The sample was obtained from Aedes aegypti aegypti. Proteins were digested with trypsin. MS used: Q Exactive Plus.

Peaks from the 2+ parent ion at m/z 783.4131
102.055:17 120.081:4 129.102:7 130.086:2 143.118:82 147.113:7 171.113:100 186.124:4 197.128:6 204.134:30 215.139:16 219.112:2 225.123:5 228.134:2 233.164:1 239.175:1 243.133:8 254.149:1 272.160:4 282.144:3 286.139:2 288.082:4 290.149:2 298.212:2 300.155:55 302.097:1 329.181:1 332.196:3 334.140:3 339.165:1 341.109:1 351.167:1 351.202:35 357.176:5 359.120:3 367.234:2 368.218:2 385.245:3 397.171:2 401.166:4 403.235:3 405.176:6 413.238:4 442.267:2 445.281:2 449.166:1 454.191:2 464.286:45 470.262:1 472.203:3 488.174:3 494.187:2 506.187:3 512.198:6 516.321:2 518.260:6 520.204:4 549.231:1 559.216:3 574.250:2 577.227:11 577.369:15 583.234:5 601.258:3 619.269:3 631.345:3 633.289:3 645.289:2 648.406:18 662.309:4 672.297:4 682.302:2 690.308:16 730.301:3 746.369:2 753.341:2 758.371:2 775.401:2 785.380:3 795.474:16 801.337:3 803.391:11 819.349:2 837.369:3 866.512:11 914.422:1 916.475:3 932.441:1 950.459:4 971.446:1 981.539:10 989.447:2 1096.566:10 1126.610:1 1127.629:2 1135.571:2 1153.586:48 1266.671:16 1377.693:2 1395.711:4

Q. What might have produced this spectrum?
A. GLELGDDAFAILFGK, 99%

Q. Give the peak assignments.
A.
immonium E: 102.055
immonium F: 120.081
y(1)-H2O: 129.102
y(1)-NH3: 130.086
a(2): 143.118
y(1): 147.113
b(2): 171.113
y(2)-H2O: 186.124
y(2): 204.134
internal-LE-CO: 215.139
internal-AF: 219.112
internal-LE-H2O: 225.123
internal-LE: 243.133
a(3): 272.160
b(3)-H2O: 282.144
internal-LGD: 286.139
internal-GDD: 288.082
internal-AFA: 290.149
internal-AIL: 298.212
b(3): 300.155
internal-DDA: 302.097
internal-FAI: 332.196
internal-DAF: 334.140
y(3): 351.202
internal-GDDA: 359.120
a(4): 385.245
internal-LGDD: 401.166
internal-AFAI: 403.235
internal-DAFA: 405.176
b(4): 413.238
a(5): 442.267
internal-FAIL: 445.281
internal-DDAF: 449.166
y(4): 464.286
b(5): 470.262
y(5): 577.369
y(6): 648.406
b(7)-H2O: 682.302
b(8)-H2O: 753.341
y(7): 795.474
y(8): 866.512
b(10)-H2O: 971.446
y(9): 981.539
b(10): 989.447
y(10): 1096.566
y(11)-H2O: 1135.571
y(11): 1153.586
y(12): 1266.671
y(13)-H2O: 1377.693
y(13): 1395.711

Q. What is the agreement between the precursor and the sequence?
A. Theory gives m/z 783.4141; the error is then -1.3 ppm.

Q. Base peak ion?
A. The peak at m/z 171.113 is b(2): the first 2 residues (GL), charge 1+.

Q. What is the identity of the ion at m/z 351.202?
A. m/z 351.202 is labelled y(3), which refers to the last 3 residues (FGK), charge 1+.